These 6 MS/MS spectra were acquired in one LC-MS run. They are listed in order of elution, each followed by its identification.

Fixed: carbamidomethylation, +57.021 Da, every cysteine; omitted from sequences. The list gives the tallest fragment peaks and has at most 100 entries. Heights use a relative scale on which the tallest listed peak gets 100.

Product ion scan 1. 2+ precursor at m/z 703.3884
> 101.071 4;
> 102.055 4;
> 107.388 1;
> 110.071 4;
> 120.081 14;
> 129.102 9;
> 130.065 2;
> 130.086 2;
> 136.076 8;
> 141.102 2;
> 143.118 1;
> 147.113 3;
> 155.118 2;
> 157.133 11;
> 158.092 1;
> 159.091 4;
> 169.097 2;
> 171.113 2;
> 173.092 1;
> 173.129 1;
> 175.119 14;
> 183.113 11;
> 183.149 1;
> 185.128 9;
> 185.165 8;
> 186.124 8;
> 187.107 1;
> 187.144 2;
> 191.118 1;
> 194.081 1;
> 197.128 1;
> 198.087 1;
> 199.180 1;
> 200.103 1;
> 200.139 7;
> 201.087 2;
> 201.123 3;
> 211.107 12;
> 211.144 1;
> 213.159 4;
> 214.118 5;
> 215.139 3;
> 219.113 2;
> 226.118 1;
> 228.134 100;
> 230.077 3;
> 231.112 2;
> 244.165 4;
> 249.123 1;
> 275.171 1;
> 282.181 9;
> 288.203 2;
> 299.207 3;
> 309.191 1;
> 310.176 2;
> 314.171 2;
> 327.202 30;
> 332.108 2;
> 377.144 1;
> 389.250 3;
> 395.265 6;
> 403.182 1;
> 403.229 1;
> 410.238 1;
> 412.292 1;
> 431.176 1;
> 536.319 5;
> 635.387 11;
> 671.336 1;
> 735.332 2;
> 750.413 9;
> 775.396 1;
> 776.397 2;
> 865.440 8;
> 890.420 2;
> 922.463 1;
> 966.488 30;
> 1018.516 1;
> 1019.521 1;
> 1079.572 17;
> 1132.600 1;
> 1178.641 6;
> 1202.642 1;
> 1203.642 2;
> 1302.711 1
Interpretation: LNVITDDVFTIR
Certainty: 99%
Molecular formula: C63H104N16O20 | Calculated monoisotopic mass: 1404.7613 Da | Precursor mass error: +0.7 ppm | Source protein: Membrane protein (VSAL_II0322, B6EQU8) | Position in protein: 111-122
Peak assignments: b2 (228.134); y8 (966.488); b3 (327.202); y9 (1079.572); y1 (175.119); Imm-F (120.081); b2-NH3 (211.107); y5 (635.387); y6 (750.413); internal-VI-CO (185.165); y7 (865.440); internal-NV-CO (186.124); a2 (200.139); y10 (1178.641); y4 (536.319); internal-NV (214.118); internal-VI (213.159); y3 (389.250); internal-IT (215.139); a3 (299.207); internal-IT-CO (187.144); b3-NH3 (310.176); internal-TDD (332.108); y2 (288.203); internal-FT-H2O (231.112); y1-NH3 (158.092); internal-TDDV (431.176); internal-FT (249.123); b3-H2O (309.191); internal-IT-H2O (197.128)
Probably mixed in: LAEFDNIVALKDATAELDR (3+), giving b2 (185.128); b3 (314.171); y3 (403.229); y7 (775.396); y8 (890.420); y9 (1018.516); y11 (1202.642)

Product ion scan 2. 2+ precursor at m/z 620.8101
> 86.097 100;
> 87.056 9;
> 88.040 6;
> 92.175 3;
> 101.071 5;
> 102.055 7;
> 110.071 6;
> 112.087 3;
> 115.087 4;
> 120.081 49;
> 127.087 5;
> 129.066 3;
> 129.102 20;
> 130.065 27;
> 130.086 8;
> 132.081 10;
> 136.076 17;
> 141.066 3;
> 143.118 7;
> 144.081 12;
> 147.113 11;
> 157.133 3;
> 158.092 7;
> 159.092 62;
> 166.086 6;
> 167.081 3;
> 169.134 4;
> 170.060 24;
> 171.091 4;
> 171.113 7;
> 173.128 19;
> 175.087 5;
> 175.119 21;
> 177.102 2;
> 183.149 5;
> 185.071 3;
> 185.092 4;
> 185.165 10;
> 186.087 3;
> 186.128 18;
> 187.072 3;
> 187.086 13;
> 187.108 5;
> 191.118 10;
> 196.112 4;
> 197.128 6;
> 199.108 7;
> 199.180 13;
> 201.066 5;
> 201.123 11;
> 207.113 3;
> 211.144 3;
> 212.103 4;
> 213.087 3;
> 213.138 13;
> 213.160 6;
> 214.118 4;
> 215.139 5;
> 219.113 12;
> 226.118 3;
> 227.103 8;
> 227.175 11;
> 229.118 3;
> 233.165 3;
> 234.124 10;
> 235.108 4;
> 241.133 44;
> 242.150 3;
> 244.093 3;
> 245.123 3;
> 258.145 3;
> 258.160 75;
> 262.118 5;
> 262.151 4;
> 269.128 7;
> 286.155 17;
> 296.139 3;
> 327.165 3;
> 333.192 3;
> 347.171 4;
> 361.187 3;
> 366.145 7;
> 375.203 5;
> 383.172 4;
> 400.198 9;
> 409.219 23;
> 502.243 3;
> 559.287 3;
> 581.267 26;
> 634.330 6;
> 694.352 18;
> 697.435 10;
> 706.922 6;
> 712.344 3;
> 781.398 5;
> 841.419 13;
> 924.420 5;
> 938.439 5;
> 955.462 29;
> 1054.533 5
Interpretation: WVNFLGDFSR
Certainty: 99%
Molecular formula: C59H81N15O15 | Calculated monoisotopic mass: 1239.6037 Da | Precursor mass error: +1.6 ppm | Source protein: Phospholipase D (VSAL_I2081, B6EI29) | Position in protein: 157-166
Peak assignments: Imm-L/I (86.097); a2 (258.160); Imm-W (159.092); Imm-F (120.081); y8 (955.462); y5 (581.267); y3 (409.219); y1 (175.119); y6 (694.352); b2 (286.155); y7 (841.419); internal-NF-CO (234.124); b3 (400.198); Imm-N (87.056); internal-LG-CO (143.118); internal-LG (171.113); y1-NH3 (158.092); Imm-D (88.040); y8-NH3 (938.439); internal-NF (262.118); internal-NFL (375.203); y9 (1054.533); b3-NH3 (383.172); internal-FS (235.108); internal-VN (214.118); y2 (262.151); y2-NH3 (245.123); Imm-R-NH3 (112.087); internal-FS-CO (207.113); internal-VNF (361.187)

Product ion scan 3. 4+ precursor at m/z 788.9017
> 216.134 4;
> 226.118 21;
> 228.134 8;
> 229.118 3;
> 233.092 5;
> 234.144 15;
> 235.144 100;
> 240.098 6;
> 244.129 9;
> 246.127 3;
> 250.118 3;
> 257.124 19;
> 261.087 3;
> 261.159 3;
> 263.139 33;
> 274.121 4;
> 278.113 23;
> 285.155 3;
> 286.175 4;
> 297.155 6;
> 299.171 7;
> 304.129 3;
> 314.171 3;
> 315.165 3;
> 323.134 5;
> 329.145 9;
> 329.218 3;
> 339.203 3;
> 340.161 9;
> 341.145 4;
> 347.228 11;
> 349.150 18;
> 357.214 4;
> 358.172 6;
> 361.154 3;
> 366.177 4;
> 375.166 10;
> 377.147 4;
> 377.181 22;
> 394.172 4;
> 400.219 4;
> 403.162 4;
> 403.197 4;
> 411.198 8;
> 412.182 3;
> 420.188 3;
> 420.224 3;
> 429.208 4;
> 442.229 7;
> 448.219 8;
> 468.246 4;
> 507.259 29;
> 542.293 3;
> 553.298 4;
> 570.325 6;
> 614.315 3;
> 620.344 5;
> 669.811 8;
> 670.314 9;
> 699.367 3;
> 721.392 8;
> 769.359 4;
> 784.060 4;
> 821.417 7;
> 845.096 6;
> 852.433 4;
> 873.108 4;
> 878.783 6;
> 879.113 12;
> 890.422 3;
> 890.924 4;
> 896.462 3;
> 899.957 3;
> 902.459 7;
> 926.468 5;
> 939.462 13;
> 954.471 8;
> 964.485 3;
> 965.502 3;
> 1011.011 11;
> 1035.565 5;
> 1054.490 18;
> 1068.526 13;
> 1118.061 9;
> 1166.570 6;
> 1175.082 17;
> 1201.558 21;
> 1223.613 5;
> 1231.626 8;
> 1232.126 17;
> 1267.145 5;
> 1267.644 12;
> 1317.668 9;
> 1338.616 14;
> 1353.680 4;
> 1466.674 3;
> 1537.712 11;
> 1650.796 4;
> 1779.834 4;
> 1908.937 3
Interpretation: VYNAATALNVDIKEIAQHFDSMTICLSK
Certainty: 99%
Molecular formula: C138H222N36O44S2 | Calculated monoisotopic mass: 3151.5682 Da | Precursor mass error: +3.0 ppm | Source protein: L-allo-threonine aldolase (gly, B6ERK3) | Position in protein: 203-230
Peak assignments: a2 (235.144); b2 (263.139); y4 (507.259); internal-YN (278.113); b3 (377.181); internal-AAT-H2O (226.118); y10 (1201.558); internal-NAA (257.124); internal-YNA (349.150); y9 (1054.490); y20²⁺ (1175.082); y21²⁺ 13C (1232.126); y2 (234.144); y11 (1338.616); y8 (939.462); y18²⁺ (1068.526); y23³⁺ 13C (879.113); y17²⁺ (1011.011); y3 (347.228); y13 (1537.712); internal-TIC (375.166); y11²⁺ 13C (670.314); y19²⁺ (1118.061); y23²⁺ (1317.668); internal-AAT (244.129); internal-NVD (329.145); internal-LN (228.134); y6 (721.392); y16²⁺ (954.471); b4 (448.219); y11²⁺ (669.811); y21²⁺ (1231.626); internal-ALN (299.171); y24³⁺ (902.459); y21³⁺ (821.417); internal-LNVD (442.229); internal-NAAT (358.172); y23³⁺ (878.783); y20-NH3²⁺ (1166.570); y5 (620.344); internal-IC (274.121); y14 (1650.796); internal-DIK (357.214); y7 (852.433); y15²⁺ 13C (890.924); internal-TALN (400.219); y2-H2O (216.134); y15 (1779.834); y13²⁺ (769.359); internal-TAL (286.175); internal-AATA (315.165); internal-DI (229.118); y12 (1466.674); a4 (420.224); y15²⁺ (890.422); internal-YNAA (420.188); y3-H2O (329.218); internal-IC-CO (246.127); internal-CLS (361.154); internal-EIA (314.171); internal-YN-CO (250.118)

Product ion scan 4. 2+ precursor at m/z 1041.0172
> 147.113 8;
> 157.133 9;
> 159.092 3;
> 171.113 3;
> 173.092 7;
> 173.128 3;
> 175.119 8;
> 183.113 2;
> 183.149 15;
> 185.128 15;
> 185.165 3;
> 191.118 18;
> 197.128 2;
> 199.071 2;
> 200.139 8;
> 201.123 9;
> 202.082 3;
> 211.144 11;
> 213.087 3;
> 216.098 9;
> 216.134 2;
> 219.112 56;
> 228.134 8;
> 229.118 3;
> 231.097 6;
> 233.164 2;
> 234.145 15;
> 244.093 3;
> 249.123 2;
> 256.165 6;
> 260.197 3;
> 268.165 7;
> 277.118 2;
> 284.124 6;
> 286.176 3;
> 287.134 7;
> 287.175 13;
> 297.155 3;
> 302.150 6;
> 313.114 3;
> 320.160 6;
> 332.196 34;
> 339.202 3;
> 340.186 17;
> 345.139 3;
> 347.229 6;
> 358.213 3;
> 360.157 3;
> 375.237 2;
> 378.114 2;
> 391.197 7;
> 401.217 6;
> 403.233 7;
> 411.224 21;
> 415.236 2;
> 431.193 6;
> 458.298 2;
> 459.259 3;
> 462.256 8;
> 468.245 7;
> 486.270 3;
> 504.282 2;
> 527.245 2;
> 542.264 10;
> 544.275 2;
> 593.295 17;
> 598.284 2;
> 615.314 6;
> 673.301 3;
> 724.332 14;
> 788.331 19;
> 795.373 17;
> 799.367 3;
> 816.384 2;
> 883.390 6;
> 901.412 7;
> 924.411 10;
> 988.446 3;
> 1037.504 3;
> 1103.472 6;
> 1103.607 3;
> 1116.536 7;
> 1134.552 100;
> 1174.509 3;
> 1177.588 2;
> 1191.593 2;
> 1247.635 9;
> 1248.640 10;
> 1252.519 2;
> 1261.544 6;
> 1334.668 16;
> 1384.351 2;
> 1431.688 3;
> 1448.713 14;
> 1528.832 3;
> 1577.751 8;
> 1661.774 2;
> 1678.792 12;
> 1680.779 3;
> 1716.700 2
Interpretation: FALATENSLPLEAMMDLSK
Certainty: 99%
Molecular formula: C91H149N21O30S2 | Calculated monoisotopic mass: 2080.0221 Da | Precursor mass error: -1.1 ppm | Source protein: Phosphoribosylaminoimidazole-succinocarboxamide synthase (purC, B6EMJ7) | Position in protein: 313-331
Peak assignments: y10 (1134.552); b2 (219.112); b3 (332.196); internal-PLEA (411.224); a2 (191.118); y7 (795.373); internal-PLE (340.186); y5 (593.295); y12 (1334.668); internal-AL (185.128); y2 (234.145); internal-LP-CO (183.149); y6 (724.332); y13 (1448.713); y15 (1678.792); internal-LP (211.144); y11 13C (1248.640); y8 (924.411); internal-PLEAM (542.264); internal-EN-CO (216.098); y11 (1247.635); internal-AL-CO (157.133); internal-SL (201.123); y14 (1577.751); y4 (462.256); y1 (147.113); b4 (403.233); internal-AT (173.092); y10-H2O (1116.536); internal-LAT-H2O (268.165); internal-ALA (256.165); b6-H2O (615.314); y3 (347.229); internal-TE (231.097); internal-MDL (360.157); internal-TEN (345.139); internal-DL (229.118); y13-NH3 (1431.688); b5-H2O (486.270); internal-PLEAMM (673.301); y9 (1037.504); internal-LAT (286.176); internal-SL-CO (173.128); internal-TE-H2O (213.087); internal-EN (244.093); internal-NS (202.082); internal-MMD (378.114); a4 (375.237); y15-NH3 (1661.774); b5 (504.282); internal-SL-H2O (183.113); b8-H2O (816.384); y2-H2O (216.134)

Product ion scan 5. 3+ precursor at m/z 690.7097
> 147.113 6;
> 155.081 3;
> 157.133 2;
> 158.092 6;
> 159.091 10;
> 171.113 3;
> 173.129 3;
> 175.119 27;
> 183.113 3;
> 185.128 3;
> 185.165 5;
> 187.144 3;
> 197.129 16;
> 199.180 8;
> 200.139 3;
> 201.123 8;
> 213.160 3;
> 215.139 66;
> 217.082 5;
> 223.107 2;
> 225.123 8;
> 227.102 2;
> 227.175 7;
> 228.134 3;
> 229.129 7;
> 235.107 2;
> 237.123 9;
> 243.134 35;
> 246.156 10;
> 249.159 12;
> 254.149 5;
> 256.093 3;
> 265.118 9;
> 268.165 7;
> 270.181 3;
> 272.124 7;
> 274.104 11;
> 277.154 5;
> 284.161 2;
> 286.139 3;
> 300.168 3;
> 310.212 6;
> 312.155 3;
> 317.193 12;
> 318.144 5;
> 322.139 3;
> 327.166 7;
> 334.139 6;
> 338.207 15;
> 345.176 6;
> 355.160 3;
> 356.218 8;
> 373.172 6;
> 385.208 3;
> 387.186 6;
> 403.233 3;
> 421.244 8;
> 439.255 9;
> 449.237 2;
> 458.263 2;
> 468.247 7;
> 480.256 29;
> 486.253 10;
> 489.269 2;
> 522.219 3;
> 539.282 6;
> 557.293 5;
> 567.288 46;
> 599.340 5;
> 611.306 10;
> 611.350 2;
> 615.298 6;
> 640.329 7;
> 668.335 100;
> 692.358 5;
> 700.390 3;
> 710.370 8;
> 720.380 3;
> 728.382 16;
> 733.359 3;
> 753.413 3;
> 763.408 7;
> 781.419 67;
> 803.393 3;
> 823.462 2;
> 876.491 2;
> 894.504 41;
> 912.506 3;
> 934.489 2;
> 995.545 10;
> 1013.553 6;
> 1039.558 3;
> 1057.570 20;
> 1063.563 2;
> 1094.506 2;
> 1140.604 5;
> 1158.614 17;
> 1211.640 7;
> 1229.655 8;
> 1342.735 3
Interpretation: EIITDGVLATYLLTSYAAR
Certainty: 99%
Molecular formula: C94H152N22O30 | Calculated monoisotopic mass: 2069.1045 Da | Precursor mass error: +1.4 ppm | Source protein: Protein PmbA (Protein TldE) (pmbA, B6EM96) | Position in protein: 314-332
Peak assignments: y6 (668.335); y7 (781.419); a2 (215.139); y5 (567.288); y8 (894.504); b2 (243.134); y4 (480.256); y1 (175.119); y9 (1057.570); y10 (1158.614); b7 (728.382); b3-H2O (338.207); y3 (317.193); internal-YL-CO (249.159); internal-TDG (274.104); b6-H2O (611.306); y2 (246.156); b10-H2O (995.545); internal-TY-CO (237.123); internal-TY (265.118); b4-H2O (439.255); y11 (1229.655); internal-II-CO (199.180); b3 (356.218); b7-H2O (710.370); b2-H2O (225.123); internal-DGV (272.124); y2-NH3 (229.129); y7-H2O (763.408); y11-H2O (1211.640); internal-II (227.175); b10 (1013.553); y1-NH3 (158.092); internal-TDGV (373.172); internal-ITDG (387.186); internal-VL-CO (185.165); internal-TD (217.082); internal-YL (277.154); y10-H2O (1140.604); internal-VL (213.160); internal-GVL (270.181); y12 (1342.735); internal-LA (185.128); y9-H2O (1039.558); a7 (700.390); internal-TDG-H2O (256.093); internal-DGVL (385.208); y3-NH3 (300.168); internal-SYA (322.139); b9 (912.506); internal-YA (235.107); y8-H2O (876.491); b8-H2O (823.462); internal-LA-CO (157.133); internal-LATY (449.237)

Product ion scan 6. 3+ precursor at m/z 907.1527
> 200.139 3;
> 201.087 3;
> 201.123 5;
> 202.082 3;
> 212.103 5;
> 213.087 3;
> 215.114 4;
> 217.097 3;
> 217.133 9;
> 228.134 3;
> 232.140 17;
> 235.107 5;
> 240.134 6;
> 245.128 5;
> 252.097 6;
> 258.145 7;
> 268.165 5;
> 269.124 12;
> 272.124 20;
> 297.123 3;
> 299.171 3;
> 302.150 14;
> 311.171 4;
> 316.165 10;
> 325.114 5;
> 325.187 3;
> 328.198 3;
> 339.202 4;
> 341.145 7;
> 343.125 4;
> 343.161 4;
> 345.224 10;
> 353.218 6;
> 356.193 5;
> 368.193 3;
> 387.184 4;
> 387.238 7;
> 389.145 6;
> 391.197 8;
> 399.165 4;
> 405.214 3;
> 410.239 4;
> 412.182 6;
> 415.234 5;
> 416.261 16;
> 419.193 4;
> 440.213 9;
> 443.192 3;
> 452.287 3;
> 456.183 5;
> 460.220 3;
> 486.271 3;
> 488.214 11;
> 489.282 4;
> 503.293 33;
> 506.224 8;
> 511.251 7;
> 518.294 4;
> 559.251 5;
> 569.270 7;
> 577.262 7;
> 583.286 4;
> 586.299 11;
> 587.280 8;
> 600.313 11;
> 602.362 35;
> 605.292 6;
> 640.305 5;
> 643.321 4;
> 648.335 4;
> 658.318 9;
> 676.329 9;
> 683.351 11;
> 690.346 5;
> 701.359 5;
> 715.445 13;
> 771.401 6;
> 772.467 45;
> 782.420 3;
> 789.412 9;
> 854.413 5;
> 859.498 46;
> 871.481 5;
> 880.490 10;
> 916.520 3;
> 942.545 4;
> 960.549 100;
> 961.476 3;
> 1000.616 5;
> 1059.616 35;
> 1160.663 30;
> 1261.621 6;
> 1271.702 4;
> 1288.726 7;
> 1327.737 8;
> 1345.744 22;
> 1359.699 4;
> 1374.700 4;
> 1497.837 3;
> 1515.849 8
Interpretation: VGDFSVAIGNPFGLGQTVTSGIVSALGR
Certainty: 99%
Molecular formula: C121H195N33O38 | Calculated monoisotopic mass: 2718.4341 Da | Precursor mass error: +0.8 ppm | Source protein: peptidase Do (VSAL_I2667, B6ELY8) | Position in protein: 164-191
Peak assignments: y10 (960.549); y9 (859.498); y8 (772.467); y11 (1059.616); y6 (602.362); y5 (503.293); y12 (1160.663); y14 (1345.744); b3 (272.124); y2 (232.140); y4 (416.261); internal-PFG (302.150); y7 (715.445); internal-GNP (269.124); internal-PFGLGQ (600.313); b5-H2O (488.214); y18²⁺ (880.490); y3 (345.224); internal-PF-CO (217.133); b7 (676.329); b8 (789.412); b7-H2O (658.318); a4 (391.197); b5 (506.224); y16 (1515.849); y14-H2O (1327.737); b6-H2O (587.280); y13 (1288.726); internal-SVA (258.145); b8-H2O (771.401); b6 (605.292); internal-SVA-H2O (240.134); b13 (1261.621); internal-PFGL (415.234); internal-NP (212.103); y18-H2O²⁺ (871.481); internal-PF (245.128); internal-AIGN (356.193); internal-TV (201.123); internal-FS (235.107); y10-H2O (942.545); b14 (1374.700); b4 (419.193); a7 (648.335); y2-NH3 (215.114); y13-NH3 (1271.702); y16-H2O (1497.837); y3-NH3 (328.198); internal-FS-H2O (217.097); internal-GLG (228.134); y5-NH3 (486.271); internal-FSVA (405.214); internal-LGQ (299.171)

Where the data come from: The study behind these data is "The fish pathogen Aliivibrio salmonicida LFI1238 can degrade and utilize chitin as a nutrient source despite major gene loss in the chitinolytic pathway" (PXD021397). Species sampled: Aliivibrio salmonicida LFI1238. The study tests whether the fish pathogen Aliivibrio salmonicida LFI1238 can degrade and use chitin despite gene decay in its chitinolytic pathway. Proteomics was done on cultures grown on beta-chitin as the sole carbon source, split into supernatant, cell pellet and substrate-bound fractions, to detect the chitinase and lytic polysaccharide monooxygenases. Proteolysis: trypsin. Data were collected with HCD fragmentation on Q Exactive.